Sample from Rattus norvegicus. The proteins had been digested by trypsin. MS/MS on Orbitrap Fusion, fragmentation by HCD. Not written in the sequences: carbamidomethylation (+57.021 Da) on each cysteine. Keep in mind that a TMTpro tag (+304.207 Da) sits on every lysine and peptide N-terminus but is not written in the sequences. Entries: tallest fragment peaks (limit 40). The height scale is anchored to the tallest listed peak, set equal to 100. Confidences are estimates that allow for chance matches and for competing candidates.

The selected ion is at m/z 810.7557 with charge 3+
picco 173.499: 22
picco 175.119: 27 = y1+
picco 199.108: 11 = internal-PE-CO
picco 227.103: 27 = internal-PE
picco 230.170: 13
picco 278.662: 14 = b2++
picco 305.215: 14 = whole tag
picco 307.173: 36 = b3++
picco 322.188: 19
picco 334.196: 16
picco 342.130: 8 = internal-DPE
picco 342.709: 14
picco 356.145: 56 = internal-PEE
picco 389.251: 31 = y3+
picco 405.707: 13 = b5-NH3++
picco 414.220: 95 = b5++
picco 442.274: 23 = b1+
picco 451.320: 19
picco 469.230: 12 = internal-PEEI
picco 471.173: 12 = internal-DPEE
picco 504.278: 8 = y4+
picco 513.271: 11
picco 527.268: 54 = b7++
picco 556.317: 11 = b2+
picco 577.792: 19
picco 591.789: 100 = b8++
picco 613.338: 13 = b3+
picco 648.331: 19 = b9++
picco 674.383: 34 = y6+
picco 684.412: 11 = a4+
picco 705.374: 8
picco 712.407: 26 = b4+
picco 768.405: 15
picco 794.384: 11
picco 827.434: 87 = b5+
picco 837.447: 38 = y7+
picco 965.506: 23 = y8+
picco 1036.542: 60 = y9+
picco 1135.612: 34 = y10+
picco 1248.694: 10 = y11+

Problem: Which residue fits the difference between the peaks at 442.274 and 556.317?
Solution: The peaks are 114.043 apart, matching asparagine (N) with residue mass 114.043.

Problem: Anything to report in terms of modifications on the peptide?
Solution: No modification to report.

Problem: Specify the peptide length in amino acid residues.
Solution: 19 residues long.

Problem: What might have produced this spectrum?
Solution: HNGVDPEEIVAQYGIDTIR, probability 99%